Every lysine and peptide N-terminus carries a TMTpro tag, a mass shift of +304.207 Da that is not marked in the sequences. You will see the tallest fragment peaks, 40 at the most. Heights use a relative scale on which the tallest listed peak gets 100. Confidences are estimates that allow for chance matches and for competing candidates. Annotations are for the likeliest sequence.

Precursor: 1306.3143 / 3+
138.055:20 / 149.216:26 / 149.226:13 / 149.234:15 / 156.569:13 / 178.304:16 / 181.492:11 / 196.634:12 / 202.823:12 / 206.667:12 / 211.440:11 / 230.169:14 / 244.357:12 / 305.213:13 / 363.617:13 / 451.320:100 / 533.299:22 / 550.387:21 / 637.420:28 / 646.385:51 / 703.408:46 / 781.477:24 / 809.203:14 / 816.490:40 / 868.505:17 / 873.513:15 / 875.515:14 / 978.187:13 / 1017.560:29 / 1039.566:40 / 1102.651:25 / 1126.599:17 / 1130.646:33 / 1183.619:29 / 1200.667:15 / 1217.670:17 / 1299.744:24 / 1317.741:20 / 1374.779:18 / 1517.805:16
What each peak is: 451.320 = y1; 550.387 = y2; 637.420 = y3; 781.477 = y5; 868.505 = y6; 1039.566 = y9; 1126.599 = y10; 1183.619 = y11; 533.299 = b4; 646.385 = b5; 703.408 = b6; 816.490 = b7; 873.513 = b8; 1017.560 = b10; 1130.646 = b11; 1217.670 = b12; 1517.805 = b16; 1102.651 = a11; 305.213 = tag ion
Interpretation: GGGGLGLGSGLSVGGSGFSAGSSQGGM[Oxidation]SFGSGGGSGSSVK
Match probability: 0.90
Calculated mass: 3915.9154 Da; Mass error: +1.4 ppm; Species: Mus musculus; Order not shown by the fragments: G1-G4, S9-G10, V13-S16, G17-F29, G36-S37

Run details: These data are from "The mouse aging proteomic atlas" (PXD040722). Sample source (organism): Mus musculus. Sample conditions: strain: C57BL/6J; genotype: wild type; mixed in run: ages 6, 15, 24 and 30 months. The proteins had been digested by trypsin. Analysis was carried out on Orbitrap Fusion Lumos.